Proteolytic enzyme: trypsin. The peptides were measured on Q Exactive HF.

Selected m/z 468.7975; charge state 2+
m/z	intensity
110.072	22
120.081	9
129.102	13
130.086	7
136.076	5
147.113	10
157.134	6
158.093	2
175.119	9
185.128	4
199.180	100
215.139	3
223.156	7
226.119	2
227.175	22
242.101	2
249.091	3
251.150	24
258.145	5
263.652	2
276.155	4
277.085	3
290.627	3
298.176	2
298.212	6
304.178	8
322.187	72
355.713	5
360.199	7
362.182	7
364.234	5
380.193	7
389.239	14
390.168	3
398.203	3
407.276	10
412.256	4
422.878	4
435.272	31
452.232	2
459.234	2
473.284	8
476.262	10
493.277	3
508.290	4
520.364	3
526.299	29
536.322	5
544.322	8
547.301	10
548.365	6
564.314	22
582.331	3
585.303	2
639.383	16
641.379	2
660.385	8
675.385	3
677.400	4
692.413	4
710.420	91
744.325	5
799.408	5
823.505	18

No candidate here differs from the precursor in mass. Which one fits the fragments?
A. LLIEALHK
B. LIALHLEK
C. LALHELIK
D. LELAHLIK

B, LIALHLEK.

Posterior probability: 99%
Peak labels: y1 +K at 147.113; y2 +E at 276.155; y3 +L at 389.239; y4 +H at 526.299; y4++ at 263.652; y5 +L at 639.383; y6 +A at 710.420; y6++ at 355.713; y7 +I at 823.505; y7++ at 412.256; b2 +LI at 227.175; b3 +A at 298.212; y1-H2O at 129.102; y1-NH3 at 130.086; y2-H2O at 258.145; y4-H2O at 508.290; y6-H2O at 692.413; a2 at 199.180; internal-IA-CO at 157.134; internal-IA at 185.128; internal-LH-CO at 223.156; internal-LH at 251.150; internal-ALH at 322.187; internal-HLE-H2O at 362.182; internal-LHL at 364.234; internal-HLE at 380.193; internal-IALH at 435.272; internal-LHLE at 493.277; imm(H) at 110.072